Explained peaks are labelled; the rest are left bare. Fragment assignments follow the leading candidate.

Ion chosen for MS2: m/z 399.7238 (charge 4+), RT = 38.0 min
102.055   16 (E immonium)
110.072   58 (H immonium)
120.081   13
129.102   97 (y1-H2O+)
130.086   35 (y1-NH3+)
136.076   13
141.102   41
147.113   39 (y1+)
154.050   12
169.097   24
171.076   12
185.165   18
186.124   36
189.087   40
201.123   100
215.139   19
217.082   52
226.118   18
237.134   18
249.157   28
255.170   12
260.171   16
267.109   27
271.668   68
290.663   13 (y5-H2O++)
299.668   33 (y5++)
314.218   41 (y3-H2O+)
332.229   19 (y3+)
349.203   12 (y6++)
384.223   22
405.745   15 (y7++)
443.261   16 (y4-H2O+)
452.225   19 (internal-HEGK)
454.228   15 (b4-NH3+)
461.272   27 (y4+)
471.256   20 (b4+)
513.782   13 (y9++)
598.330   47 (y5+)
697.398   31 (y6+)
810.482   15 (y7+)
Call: (cam)-DIKGVSEIVHEGKK
Confidence: more likely than not, 70%
Neutral mass: 1594.866 Da

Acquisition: Sample: Mus musculus. The sample: fraction: SAX fraction pH 11. Proteins were cut into peptides with trypsin. Dissociation method: HCD.